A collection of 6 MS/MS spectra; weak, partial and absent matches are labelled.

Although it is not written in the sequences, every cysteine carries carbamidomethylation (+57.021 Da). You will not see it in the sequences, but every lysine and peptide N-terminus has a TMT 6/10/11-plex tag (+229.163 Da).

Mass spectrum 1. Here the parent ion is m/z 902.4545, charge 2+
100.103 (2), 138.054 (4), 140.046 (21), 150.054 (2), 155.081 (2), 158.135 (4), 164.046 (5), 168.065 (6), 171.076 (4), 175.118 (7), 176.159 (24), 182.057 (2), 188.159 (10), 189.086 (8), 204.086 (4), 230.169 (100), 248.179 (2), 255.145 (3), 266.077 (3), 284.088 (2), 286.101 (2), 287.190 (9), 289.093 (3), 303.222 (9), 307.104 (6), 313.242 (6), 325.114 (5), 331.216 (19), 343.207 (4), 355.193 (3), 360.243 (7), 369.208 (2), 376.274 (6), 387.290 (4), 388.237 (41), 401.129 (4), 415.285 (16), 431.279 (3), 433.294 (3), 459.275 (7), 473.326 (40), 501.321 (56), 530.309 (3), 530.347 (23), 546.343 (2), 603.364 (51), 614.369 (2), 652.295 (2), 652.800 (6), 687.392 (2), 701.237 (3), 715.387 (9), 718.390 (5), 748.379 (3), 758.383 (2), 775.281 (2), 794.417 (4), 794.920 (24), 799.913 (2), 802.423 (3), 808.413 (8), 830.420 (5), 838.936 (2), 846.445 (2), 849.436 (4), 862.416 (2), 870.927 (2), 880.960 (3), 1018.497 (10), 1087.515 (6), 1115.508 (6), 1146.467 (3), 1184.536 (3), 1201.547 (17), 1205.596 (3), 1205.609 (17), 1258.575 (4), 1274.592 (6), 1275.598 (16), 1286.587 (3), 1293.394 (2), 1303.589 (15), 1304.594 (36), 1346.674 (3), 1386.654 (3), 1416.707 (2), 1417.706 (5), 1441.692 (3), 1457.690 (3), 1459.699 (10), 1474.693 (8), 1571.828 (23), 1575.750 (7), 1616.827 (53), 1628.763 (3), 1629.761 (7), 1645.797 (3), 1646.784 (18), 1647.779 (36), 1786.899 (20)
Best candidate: unassigned

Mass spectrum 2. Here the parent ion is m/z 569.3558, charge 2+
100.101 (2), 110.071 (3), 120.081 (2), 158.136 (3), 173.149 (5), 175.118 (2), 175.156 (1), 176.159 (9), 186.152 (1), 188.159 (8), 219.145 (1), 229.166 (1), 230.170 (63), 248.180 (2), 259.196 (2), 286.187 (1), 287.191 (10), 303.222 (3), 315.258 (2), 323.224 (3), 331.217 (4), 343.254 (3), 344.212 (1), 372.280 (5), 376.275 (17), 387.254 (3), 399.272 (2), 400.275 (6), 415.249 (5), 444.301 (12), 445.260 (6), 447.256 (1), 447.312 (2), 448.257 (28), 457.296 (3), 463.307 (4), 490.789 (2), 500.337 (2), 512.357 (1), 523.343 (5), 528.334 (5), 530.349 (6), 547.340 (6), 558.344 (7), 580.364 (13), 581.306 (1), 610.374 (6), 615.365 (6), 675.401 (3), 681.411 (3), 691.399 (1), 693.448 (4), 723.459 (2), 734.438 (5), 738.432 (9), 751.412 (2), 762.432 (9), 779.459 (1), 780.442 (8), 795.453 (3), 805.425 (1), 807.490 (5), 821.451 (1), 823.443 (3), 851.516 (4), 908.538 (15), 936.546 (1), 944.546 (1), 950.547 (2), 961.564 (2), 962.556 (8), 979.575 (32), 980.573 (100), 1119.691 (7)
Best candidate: GLGTGFK
How sure: strong
Mass error: +1.0 ppm
Share of listed intensity explained: 34%
What each peak is: 230.170 [whole tag], 376.275 [y1], 580.364 [y3], 287.191 [b1], 738.432 [y5], 762.432 [b6], 558.344 [b4], 615.365 [b5], 530.349 [a4], 400.275 [b2], 372.280 [a2], 734.438 [a6], 523.343 [y2], 851.516 [y6], 681.411 [y4], 457.296 [b3], 120.081 [imm(F)], 259.196 [a1]

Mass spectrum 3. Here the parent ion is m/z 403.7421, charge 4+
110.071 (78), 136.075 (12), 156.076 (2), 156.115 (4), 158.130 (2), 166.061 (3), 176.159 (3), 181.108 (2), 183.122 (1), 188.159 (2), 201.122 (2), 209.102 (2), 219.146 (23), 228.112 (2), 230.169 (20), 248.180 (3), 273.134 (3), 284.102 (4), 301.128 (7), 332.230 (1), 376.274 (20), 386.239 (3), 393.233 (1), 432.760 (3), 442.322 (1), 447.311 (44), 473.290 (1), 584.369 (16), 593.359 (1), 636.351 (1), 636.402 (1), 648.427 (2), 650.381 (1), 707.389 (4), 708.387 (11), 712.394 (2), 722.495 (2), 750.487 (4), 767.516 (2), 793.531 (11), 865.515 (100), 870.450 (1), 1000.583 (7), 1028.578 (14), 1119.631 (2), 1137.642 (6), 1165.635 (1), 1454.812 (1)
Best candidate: YKDYHAK
How sure: strong
Mass error: +0.2 ppm
Share of listed intensity explained: 78%
Source protein: Arsenite methyltransferase (NEMVEDRAFT_v1g98842, A7RZM6)
Residues: 111-117
What each peak is: 865.515 [b3], 110.071 [imm(H)], 447.311 [y2], 230.169 [whole tag], 376.274 [y1], 584.369 [y3], 1028.578 [b4], 136.075 [imm(Y)], 301.128 [int YH], 1000.583 [a4], 1137.642 [a5], 750.487 [b2], 273.134 [int YH-CO], 209.102 [int HA], 722.495 [a2], 181.108 [int HA-CO], 393.233 [b1], 636.351 [int KDY], 1165.635 [b5], 473.290 [int KD]

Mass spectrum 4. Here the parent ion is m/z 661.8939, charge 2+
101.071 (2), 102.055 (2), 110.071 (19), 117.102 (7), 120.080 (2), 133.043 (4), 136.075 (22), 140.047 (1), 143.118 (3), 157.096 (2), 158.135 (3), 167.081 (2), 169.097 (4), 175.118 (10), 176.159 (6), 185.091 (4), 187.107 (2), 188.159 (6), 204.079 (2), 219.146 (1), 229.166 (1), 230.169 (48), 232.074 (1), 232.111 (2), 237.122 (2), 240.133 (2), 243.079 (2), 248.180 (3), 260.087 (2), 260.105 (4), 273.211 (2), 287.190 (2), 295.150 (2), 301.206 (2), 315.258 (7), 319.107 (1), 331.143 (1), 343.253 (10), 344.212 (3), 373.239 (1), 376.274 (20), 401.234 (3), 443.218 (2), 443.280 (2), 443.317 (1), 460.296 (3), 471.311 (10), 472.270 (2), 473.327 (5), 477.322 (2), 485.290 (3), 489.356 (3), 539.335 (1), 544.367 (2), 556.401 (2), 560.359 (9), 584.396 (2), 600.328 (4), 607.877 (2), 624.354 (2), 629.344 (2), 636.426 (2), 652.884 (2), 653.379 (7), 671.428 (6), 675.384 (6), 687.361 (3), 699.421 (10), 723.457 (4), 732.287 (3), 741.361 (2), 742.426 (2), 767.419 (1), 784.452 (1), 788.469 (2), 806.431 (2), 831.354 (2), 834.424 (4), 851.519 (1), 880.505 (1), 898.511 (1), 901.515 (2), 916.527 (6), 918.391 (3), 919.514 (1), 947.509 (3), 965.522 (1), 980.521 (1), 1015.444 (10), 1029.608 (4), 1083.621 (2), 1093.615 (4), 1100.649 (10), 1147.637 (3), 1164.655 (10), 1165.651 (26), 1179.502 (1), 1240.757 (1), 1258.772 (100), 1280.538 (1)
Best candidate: IQIDM[+15.9949]TK
How sure: moderate
What each peak is: 230.169 [whole tag], 376.274 [y1], 343.253 [b1], 699.421 [b4], 471.311 [b2], 560.359 [y3-CH4SO], 315.258 [a1], 653.379 [parent-NH3++], 916.527 [y6-CH4SO], 675.384 [y4-CH4SO], 671.428 [a4], 947.509 [b6], 460.296 [y2-NH3], 584.396 [b3], 556.401 [a3], 652.884 [parent-H2O++], 477.322 [y2], 788.469 [y5-CH4SO], 101.071 [imm(Q)], 624.354 [y3], 919.514 [a6], 443.317 [a2], 980.521 [y6]

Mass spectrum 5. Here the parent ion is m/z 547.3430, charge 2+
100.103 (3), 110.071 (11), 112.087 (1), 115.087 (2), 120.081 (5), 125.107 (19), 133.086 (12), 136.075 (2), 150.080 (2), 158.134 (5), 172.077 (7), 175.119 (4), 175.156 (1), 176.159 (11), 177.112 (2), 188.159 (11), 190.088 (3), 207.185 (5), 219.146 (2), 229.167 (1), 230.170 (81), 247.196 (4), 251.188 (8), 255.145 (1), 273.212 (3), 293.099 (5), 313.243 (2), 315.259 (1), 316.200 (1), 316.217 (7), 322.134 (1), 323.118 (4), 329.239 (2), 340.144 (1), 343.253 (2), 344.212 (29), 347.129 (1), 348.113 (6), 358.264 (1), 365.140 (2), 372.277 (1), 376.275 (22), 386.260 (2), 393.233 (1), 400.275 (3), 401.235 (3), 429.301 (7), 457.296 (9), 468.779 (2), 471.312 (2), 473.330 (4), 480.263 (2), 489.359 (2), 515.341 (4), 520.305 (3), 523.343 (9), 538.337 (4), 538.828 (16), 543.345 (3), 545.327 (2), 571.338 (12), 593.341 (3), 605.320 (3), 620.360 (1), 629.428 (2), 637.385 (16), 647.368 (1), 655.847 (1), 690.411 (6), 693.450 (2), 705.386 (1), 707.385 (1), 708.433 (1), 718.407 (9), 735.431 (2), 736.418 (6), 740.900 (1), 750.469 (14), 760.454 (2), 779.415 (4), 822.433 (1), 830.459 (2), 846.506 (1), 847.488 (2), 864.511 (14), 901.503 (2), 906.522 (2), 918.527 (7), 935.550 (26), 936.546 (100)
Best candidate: unassigned

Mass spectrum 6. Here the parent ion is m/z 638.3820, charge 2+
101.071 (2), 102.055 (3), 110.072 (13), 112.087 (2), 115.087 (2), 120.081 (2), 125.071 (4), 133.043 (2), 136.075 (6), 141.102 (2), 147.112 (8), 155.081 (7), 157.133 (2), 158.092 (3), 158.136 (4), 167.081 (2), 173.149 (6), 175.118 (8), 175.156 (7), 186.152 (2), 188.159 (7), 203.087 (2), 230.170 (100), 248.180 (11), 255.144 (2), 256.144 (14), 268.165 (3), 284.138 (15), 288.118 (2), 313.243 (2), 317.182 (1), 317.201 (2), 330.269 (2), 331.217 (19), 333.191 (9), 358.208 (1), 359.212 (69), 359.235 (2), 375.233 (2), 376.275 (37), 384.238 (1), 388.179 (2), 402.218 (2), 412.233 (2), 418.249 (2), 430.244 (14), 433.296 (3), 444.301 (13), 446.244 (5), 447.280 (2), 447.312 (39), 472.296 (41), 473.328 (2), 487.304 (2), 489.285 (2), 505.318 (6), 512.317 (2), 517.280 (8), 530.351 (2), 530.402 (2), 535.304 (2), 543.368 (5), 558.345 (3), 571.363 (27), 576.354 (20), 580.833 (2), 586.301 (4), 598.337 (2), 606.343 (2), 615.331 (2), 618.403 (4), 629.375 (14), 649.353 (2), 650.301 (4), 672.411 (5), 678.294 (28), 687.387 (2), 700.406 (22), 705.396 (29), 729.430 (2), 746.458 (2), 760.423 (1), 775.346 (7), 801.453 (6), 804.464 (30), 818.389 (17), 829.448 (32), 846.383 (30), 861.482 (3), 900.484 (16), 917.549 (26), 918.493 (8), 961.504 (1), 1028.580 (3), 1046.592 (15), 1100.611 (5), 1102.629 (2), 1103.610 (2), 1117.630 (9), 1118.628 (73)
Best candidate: EIVEEAK
How sure: strong
Mass error: +0.5 ppm
Share of listed intensity explained: 56%
Source protein: PID domain-containing protein (NEMVEDRAFT_v1g205864, A7S2P5)
Residues: 108-114
What each peak is: 230.170 [whole tag], 359.212 [b1], 472.296 [b2], 447.312 [y2], 376.275 [y1], 829.448 [b5], 804.464 [y5], 705.396 [y4], 571.363 [b3], 917.549 [y6], 700.406 [b4], 576.354 [y3], 331.217 [a1], 900.484 [b6], 629.375 [parent-H2O++], 444.301 [a2], 801.453 [a5], 672.411 [a4], 543.368 [a3], 558.345 [y3-H2O], 102.055 [imm(E)], 687.387 [y4-H2O]

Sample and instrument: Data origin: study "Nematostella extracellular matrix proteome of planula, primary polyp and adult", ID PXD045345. The biological material was derived from Nematostella vectensis. The proteins had been digested by trypsin. For these measurements the instrument was Q Exactive.